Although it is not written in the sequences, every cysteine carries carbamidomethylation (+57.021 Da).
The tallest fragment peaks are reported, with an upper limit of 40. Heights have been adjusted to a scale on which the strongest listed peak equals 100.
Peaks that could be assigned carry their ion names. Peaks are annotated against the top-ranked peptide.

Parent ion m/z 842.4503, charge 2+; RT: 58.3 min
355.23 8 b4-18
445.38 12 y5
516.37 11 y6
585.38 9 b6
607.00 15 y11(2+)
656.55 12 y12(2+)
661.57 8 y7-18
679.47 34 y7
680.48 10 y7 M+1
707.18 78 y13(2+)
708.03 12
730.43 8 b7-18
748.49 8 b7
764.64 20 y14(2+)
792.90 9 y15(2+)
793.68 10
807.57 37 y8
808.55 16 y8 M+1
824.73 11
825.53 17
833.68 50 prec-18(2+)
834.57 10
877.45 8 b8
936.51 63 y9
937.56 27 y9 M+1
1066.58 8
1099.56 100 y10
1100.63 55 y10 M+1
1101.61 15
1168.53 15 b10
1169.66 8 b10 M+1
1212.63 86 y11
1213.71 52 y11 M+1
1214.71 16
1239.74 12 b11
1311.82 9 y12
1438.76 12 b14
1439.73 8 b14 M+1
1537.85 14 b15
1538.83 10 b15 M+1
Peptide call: VGDTVLYEKYAGAAVK
Confidence in the match: confident, 99%
Modified residues: none
Precursor mass error: -1.1 ppm
Share of listed intensity explained: 89%
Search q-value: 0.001
From protein: Co-chaperonin GroES (groES, O51683)
Residues: 55-70
Taxon: Borreliella burgdorferi
Order not shown by the fragments: G12-A14

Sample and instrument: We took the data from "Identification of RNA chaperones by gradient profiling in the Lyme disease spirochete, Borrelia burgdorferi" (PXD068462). Sample origin: Borreliella burgdorferi. The sample: run type: fraction series; strain: B31-5A4; material: cell lysate; medium: BSK-II medium; extract: glycerol gradient 10-40% fraction; fraction: fraction 1. The digest was prepared with trypsin. These are CID spectra acquired on LTQ Orbitrap Velos. MS2 resolution: low (0.5 m/z tolerance).